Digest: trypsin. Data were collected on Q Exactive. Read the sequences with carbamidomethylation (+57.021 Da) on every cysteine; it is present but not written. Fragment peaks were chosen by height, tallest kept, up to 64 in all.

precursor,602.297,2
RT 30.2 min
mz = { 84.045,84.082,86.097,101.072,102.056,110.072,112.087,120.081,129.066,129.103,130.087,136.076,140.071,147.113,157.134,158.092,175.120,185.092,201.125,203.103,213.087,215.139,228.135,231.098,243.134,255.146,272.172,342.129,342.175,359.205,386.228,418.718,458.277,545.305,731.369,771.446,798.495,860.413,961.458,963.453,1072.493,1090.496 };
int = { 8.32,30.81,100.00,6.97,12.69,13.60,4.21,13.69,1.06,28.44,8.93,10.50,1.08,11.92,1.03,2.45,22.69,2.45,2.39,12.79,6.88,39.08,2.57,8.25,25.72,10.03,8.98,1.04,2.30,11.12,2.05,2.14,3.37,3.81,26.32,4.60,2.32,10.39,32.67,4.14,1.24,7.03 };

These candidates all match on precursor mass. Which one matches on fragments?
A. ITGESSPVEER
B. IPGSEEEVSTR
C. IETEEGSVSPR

C fits best. Looking at matched b and y ions, we get 3 for A, 2 for B and 10 for C.

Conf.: firm, 99%
Peak annotations:
| m/z | ion |
|---|---|
| 175.120 | y1 |
| 272.172 | y2 |
| 359.205 | y3 |
| 458.277 | y4 |
| 545.305 | y5 |
| 731.369 | y7 |
| 860.413 | y8 |
| 961.458 | y9 |
| 1090.496 | y10 |
| 243.134 | b2 |
| 158.092 | y1-NH3 |
| 255.146 | y2-NH3 |
| 342.175 | y3-NH3 |
| 1072.493 | y10-H2O |
| 215.139 | a2 |
| 185.092 | internal SP |
| 203.103 | internal ET-CO |
| 213.087 | internal ET-H2O |
| 231.098 | internal ET |
| 84.045 | immonium E-H2O |
| 86.097 | immonium L/I |
| 102.056 | immonium E |
| 112.087 | immonium R-NH3 |